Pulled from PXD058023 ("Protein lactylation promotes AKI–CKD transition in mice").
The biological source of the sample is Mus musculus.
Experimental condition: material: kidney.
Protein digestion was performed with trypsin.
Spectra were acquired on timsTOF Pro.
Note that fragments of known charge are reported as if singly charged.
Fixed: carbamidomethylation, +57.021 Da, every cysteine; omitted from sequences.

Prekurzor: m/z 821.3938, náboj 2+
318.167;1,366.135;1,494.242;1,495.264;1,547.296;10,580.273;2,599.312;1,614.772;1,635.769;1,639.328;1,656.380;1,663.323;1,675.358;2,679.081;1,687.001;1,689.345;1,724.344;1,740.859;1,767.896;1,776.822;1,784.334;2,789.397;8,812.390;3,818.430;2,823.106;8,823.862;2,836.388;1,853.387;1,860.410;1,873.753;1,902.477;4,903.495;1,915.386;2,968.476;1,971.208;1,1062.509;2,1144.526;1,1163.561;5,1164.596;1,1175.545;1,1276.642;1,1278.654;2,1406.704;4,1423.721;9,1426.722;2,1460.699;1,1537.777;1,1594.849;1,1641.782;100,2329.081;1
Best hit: W[Dioxidation]FLTCINQPQFR, high
Elemental formula: C75H108N20O20S | Precursor mass error: -2.4 ppm | Explained intensity: 71% | Bond coverage: 8 of 11 | Taxon: Mus musculus
Ion assignments: 547.296 [y4] | 580.273 [b4] | 675.358 [y5] | 789.397 [y6] | 812.390 [prec-H2O++] | 853.387 [b6] | 902.477 [y7] | 1062.509 [y8] | 1163.561 [y9] | 1276.642 [y10] | 1423.721 [y11] | 1641.782 [prec]